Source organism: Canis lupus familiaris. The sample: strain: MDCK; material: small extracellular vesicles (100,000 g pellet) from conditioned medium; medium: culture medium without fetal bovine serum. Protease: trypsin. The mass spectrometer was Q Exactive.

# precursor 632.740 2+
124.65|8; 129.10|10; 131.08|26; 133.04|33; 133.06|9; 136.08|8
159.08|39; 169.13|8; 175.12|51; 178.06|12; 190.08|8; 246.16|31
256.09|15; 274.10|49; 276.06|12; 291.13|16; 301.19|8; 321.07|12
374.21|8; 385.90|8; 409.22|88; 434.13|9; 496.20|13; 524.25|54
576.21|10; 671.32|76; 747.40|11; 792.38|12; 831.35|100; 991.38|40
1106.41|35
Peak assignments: y6 (831.35), y3 (409.22), y5 (671.32), y4 (524.25), y1 (175.12), b3 (274.10), y7 (991.38), b2 (159.08), y8 (1106.41), Imm-C(cam) (133.04), y2 (246.16), a2 (131.08), b3-H2O (256.09), y7++ (496.20), internal DC[Carbamidomethyl] (276.06), internal C[Carbamidomethyl]C[Carbamidomethyl] (321.07), b4 (434.13), Imm-Y (136.08)
Interpretation: TGDC[Carbamidomethyl]C[Carbamidomethyl]FDYAR - 0.99
Chemical formula: C51H73N15O19S2
Monoisotopic mass: 1263.4649 Da
Intensity explained: 84%
Neutral mass: 1263.465 Da
Residues the ladder does not order: T1-G2